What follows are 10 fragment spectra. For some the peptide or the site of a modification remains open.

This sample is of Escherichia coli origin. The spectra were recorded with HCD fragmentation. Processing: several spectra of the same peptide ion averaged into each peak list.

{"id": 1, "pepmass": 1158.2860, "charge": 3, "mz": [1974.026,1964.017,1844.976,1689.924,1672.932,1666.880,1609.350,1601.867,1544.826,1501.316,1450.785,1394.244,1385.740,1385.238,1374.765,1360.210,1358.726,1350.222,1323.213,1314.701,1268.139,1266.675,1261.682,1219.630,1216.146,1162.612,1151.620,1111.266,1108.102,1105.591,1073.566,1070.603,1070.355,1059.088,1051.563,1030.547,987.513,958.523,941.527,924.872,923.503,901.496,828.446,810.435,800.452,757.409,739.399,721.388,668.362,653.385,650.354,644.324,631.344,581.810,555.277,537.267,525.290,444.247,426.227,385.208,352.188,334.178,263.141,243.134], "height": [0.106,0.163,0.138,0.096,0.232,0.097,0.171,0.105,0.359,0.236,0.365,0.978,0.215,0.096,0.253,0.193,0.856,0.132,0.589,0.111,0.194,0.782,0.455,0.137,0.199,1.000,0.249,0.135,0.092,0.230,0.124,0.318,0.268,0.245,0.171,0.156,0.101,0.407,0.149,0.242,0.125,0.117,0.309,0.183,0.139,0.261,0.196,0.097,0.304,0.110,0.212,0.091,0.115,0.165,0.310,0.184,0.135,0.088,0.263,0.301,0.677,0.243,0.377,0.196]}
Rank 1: AALESTLAAITESLKEGDAVQLVGFGTFKVNHR
Certainty: firm, 99%
Labelled peaks: 525.290 (y4) | 653.385 (y5) | 800.452 (y6) | 901.496 (y7) | 958.523 (y8) | 1105.591 (y9) | 1162.612 (y10) | 581.810 (y10 2+) | 1261.682 (y11) | 631.344 (y11 2+) | 1374.765 (y12) | 1672.932 (y15) | 1844.976 (y17) | 1974.026 (y18) | 987.513 (y18 2+) | 1051.563 (y19 2+) | 1108.102 (y20 2+) | 1151.620 (y21 2+) | 1216.146 (y22 2+) | 1266.675 (y23 2+) | 1323.213 (y24 2+) | 1358.726 (y25 2+) | 1394.244 (y26 2+) | 1450.785 (y27 2+) | 1501.316 (y28 2+) | 1544.826 (y29 2+) | 1609.350 (y30 2+) | 385.208 (b4) | 757.409 (b8) | 828.446 (b9) | 941.527 (b10) | 1314.701 (y24-NH3 2+) | 1350.222 (y25-NH3 2+) | 1385.238 (y26-H2O 2+) | 1385.740 (y26-NH3 2+) | 555.277 (b6-H2O) | 668.362 (b7-H2O) | 739.399 (b8-H2O) | 810.435 (b9-H2O) | 243.134 (internal LE)

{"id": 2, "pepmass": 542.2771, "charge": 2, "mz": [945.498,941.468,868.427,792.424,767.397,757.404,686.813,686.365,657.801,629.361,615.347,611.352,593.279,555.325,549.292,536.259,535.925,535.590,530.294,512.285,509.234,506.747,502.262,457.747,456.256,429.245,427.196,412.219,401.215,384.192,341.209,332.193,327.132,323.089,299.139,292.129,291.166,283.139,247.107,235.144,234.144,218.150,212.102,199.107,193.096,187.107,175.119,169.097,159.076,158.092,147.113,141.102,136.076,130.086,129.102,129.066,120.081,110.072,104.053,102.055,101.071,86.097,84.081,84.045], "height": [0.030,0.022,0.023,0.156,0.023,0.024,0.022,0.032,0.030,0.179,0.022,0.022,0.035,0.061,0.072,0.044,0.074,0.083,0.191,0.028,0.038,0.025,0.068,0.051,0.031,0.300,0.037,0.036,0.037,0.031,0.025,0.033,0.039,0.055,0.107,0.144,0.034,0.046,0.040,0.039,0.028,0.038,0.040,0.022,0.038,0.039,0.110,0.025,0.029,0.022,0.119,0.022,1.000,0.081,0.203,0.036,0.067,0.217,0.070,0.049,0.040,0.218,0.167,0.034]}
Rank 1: AGYYVTPNAK
Certainty: firm, 99%
Labelled peaks: 147.113 (y1) | 218.150 (y2) | 332.193 (y3) | 429.245 (y4) | 530.294 (y5) | 629.361 (y6) | 792.424 (y7) | 129.066 (b2) | 292.129 (b3) | 129.102 (y1-H2O) | 130.086 (y1-NH3) | 412.219 (y4-NH3) | 512.285 (y5-H2O) | 611.352 (y6-H2O) | 101.071 (a2) | 199.107 (internal TP) | 212.102 (internal PN) | 283.139 (internal PNA) | 299.139 (internal YY-CO) | 327.132 (internal YY) | 384.192 (internal TPNA) | 84.081 (immonium K-NH3) | 136.076 (immonium Y)

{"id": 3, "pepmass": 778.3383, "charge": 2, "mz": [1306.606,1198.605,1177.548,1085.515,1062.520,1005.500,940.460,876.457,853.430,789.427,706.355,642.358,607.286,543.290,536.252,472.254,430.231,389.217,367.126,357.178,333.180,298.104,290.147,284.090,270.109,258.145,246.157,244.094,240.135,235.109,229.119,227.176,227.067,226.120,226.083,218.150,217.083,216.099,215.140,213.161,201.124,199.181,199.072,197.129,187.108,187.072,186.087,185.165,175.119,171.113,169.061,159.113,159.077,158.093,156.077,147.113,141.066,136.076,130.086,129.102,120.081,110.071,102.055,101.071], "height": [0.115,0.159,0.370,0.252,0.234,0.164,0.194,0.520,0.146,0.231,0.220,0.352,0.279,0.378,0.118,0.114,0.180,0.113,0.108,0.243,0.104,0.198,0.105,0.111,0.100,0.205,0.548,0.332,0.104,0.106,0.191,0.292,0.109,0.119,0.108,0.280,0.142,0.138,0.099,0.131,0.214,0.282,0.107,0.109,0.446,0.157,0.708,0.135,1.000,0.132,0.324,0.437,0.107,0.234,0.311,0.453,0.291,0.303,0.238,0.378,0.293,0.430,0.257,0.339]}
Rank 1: ANEN(deam)GESFVAM(ox)VDR
Certainty: good, 95%
Labelled peaks: 175.119 (y1) | 290.147 (y2) | 389.217 (y3) | 536.252 (y4) | 607.286 (y5) | 706.355 (y6) | 853.430 (y7) | 940.460 (y8) | 186.087 (b2) | 472.254 (y4-CH4SO) | 543.290 (y5-CH4SO) | 642.358 (y6-CH4SO) | 789.427 (y7-CH4SO) | 876.457 (y8-CH4SO) | 1005.500 (y9-CH4SO) | 1062.520 (y10-CH4SO) | 1177.548 (y11-CH4SO) | 1306.606 (y12-CH4SO) | 169.061 (b2-NH3) | 298.104 (b3-NH3) | 158.093 (a2) | 102.055 (immonium E) | 120.081 (immonium F)

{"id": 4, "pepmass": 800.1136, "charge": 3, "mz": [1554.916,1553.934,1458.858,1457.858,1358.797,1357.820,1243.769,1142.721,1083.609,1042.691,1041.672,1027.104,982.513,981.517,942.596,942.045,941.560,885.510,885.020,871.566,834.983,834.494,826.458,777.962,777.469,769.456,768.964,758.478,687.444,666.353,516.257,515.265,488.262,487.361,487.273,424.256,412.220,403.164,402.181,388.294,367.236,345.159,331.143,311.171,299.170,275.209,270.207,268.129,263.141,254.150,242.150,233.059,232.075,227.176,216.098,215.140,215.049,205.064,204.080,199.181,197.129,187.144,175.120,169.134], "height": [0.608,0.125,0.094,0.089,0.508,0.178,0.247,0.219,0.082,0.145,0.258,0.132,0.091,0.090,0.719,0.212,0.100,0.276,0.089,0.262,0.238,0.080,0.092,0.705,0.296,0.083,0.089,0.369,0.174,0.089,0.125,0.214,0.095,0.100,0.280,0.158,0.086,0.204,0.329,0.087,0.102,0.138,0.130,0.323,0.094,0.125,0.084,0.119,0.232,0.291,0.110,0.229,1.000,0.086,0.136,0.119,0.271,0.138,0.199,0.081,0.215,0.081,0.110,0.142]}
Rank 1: AC(cam)IGIITN(deam)PVN(deam)TTVAIAAEVLKK
Certainty: firm, 99%
Labelled peaks: 275.209 (y2) | 388.294 (y3) | 487.361 (y4) | 687.444 (y6) | 758.478 (y7) | 871.566 (y8) | 942.596 (y9) | 1041.672 (y10) | 1142.721 (y11) | 1243.769 (y12) | 1358.797 (y13) | 1457.858 (y14) | 1554.916 (y15) | 777.962 (y15 2+) | 232.075 (b2) | 345.159 (b3) | 402.181 (b4) | 515.265 (b5) | 768.964 (y15-H2O 2+) | 769.456 (y15-NH3 2+) | 826.458 (y16-H2O 2+) | 204.080 (a2) | 487.273 (a5) | 169.134 (internal PV-CO) | 187.144 (internal IT-CO) | 197.129 (internal PV) | 199.181 (internal II-CO) | 215.140 (internal IT) | 227.176 (internal II) | 331.143 (internal C(cam)IG) | 1042.691 (y10 13C) | 1458.858 (y14 13C)

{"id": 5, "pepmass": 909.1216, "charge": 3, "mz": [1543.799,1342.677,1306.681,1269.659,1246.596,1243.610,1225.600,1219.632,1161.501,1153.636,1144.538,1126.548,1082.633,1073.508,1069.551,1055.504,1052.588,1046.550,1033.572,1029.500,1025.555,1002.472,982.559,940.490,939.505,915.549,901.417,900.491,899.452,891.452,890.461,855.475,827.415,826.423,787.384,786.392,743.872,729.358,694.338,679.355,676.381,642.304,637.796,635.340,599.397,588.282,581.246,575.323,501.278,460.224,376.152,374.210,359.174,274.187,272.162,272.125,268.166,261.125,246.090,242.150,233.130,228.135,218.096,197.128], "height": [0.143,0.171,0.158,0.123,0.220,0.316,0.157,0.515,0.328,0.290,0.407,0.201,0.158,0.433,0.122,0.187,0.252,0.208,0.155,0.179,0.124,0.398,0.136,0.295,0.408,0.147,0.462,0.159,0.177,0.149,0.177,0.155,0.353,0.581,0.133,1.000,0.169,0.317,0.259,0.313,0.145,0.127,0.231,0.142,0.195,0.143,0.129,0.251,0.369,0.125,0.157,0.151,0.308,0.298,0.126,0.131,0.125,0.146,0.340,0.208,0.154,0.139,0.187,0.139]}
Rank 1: AAEQLEKEGIN(deam)C(cam)N(deam)LTLLFSFAQAR
Certainty: good, 90%
Labelled peaks: 374.210 (y3) | 679.355 (y6) | 826.423 (y7) | 939.505 (y8) | 1052.588 (y9) | 1153.636 (y10) | 272.125 (b3) | 642.304 (b6) | 899.452 (b8) | 1069.551 (b10) | 827.415 (y7 13C)

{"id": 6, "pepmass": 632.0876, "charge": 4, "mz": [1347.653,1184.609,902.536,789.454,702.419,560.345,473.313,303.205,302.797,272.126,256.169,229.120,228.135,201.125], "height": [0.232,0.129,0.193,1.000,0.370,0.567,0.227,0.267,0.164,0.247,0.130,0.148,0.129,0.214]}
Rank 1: AIAEALGWEDKYYLISAASGLGVK
Certainty: good, 90%
Labelled peaks: 303.205 (y3) | 473.313 (y5) | 560.345 (y6) | 702.419 (y8) | 789.454 (y9) | 902.536 (y10) | 256.169 (b3) | 1184.609 (b11) | 201.125 (internal IS) | 228.135 (internal GLG) | 272.126 (internal AEA)

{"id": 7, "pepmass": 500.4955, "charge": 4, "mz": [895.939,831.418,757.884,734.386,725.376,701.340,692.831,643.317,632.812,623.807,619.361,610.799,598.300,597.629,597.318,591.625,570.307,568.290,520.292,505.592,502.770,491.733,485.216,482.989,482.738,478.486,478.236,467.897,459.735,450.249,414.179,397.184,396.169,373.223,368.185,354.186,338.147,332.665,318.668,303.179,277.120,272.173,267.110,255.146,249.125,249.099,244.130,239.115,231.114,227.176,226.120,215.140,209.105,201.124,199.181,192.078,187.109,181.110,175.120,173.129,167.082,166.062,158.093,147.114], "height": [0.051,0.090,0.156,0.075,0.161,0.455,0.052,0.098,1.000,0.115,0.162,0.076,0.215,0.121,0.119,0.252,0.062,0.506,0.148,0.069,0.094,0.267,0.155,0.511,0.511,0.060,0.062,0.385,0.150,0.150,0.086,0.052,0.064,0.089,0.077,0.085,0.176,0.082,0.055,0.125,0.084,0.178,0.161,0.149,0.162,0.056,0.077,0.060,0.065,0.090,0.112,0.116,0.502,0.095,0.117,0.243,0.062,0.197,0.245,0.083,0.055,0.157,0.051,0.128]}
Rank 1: AHEFLHEMNRDVFTPR
Certainty: firm, 99%
Labelled peaks: 175.120 (y1) | 272.173 (y2) | 373.223 (y3) | 520.292 (y4) | 619.361 (y5) | 734.386 (y6) | 502.770 (y8 2+) | 568.290 (y9 2+) | 632.812 (y10 2+) | 701.340 (y11 2+) | 467.897 (y11 3+) | 757.884 (y12 2+) | 505.592 (y12 3+) | 831.418 (y13 2+) | 895.939 (y14 2+) | 597.629 (y14 3+) | 643.317 (y15 3+) | 482.738 (y15 4+) | 209.105 (b2) | 338.147 (b3) | 485.216 (b4) | 598.300 (b5) | 368.185 (b6 2+) | 158.093 (y1-NH3) | 255.146 (y2-NH3) | 623.807 (y10-H2O 2+) | 692.831 (y11-NH3 2+) | 181.110 (a2) | 570.307 (a5) | 231.114 (internal FT-H2O) | 239.115 (internal HE-CO) | 249.099 (internal HE-H2O) | 249.125 (internal FT) | 267.110 (internal HE) | 277.120 (internal EF) | 396.169 (internal HEF-H2O) | 414.179 (internal HEF) | 482.989 (y15 4+ 13C)

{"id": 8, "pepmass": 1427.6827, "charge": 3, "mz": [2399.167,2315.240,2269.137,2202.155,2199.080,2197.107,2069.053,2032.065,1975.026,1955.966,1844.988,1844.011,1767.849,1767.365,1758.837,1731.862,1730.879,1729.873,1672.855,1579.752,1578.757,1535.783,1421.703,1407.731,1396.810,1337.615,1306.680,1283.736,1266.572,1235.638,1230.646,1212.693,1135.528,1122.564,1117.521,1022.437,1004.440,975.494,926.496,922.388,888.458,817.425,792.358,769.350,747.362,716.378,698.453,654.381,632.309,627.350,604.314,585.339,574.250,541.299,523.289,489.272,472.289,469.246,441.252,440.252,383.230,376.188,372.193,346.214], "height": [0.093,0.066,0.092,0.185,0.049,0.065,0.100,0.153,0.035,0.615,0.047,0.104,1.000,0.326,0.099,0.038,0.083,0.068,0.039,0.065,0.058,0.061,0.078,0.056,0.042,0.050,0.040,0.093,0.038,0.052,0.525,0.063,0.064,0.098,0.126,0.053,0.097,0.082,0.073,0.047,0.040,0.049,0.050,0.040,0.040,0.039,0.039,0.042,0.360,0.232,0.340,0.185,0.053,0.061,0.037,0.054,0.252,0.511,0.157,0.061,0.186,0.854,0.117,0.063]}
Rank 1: ADEM(ox)LRM(ox)GFIEDVETIMAQIPEGHQTALFSATMPEAIR
Certainty: tentative, 45%
Also possible: ADEM(ox)LRMGFIEDVETIM(ox)AQIPEGHQTALFSATMPEAIR, speculative, 25%; ADEMLRM(ox)GFIEDVETIM(ox)AQIPEGHQTALFSATMPEAIR, speculative, 20%
Labelled peaks for the first candidate: 585.339 (y5) | 716.378 (y6) | 817.425 (y7) | 888.458 (y8) | 975.494 (y9) | 1122.564 (y10) | 1235.638 (y11) | 1306.680 (y12) | 1407.731 (y13) | 1535.783 (y14) | 1672.855 (y15) | 1729.873 (y16) | 1955.966 (y18) | 2069.053 (y19) | 2197.107 (y20) | 2399.167 (y22) | 1730.879 (y16 13C) | 1731.862 (y16 13C2)

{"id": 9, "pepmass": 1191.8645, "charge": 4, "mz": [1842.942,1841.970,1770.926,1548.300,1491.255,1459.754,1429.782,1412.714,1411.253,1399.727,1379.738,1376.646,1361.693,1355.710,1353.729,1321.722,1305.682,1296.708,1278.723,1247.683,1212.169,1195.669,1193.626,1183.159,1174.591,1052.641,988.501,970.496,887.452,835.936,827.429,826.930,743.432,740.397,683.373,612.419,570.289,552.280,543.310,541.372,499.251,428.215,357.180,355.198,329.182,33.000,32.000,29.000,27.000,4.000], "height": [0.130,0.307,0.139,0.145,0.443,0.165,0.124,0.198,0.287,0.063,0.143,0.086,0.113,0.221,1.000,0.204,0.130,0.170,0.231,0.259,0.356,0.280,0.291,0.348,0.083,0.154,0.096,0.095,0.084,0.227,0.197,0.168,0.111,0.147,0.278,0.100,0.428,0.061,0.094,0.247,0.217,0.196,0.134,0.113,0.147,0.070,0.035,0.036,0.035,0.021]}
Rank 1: AGDIAAAIGLKDVTTGDTLC(cam)DPDAPIILERM(ox)EFPEPVISIAVEPK
Certainty: good, 90%
Labelled peaks: 543.310 (y5) | 743.432 (y7) | 1052.641 (y10) | 1278.723 (y12) | 1212.169 (y21 2+) | 1247.683 (y22 2+) | 1353.729 (y24 2+) | 1411.253 (y25 2+) | 1491.255 (y26 2+) | 357.180 (b4) | 428.215 (b5) | 499.251 (b6) | 570.289 (b7) | 683.373 (b8) | 740.397 (b9) | 1195.669 (b13) | 1296.708 (b14) | 835.936 (b18 2+) | 355.198 (y3-H2O) | 1321.722 (y24-CH4SO 2+) | 552.280 (b7-H2O) | 1379.738 (b15-H2O) | 826.930 (b18-H2O 2+) | 827.429 (b18-NH3 2+) | 329.182 (a4)

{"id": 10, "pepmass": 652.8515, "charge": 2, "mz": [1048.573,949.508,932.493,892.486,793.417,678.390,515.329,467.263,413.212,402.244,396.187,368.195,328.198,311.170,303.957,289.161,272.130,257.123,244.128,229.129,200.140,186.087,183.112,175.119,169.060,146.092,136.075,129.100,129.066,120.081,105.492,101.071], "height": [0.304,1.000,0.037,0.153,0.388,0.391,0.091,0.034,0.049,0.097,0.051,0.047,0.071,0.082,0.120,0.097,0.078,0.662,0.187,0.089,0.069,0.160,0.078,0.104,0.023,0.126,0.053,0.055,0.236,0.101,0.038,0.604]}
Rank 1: AGQVGVDYLINR
Certainty: firm, 99%
Labelled peaks: 175.119 (y1) | 289.161 (y2) | 402.244 (y3) | 515.329 (y4) | 678.390 (y5) | 793.417 (y6) | 892.486 (y7) | 949.508 (y8) | 1048.573 (y9) | 129.066 (b2) | 257.123 (b3) | 413.212 (b5) | 396.187 (b5-NH3) | 101.071 (a2) | 229.129 (a3) | 186.087 (internal GQ) | 136.075 (immonium Y)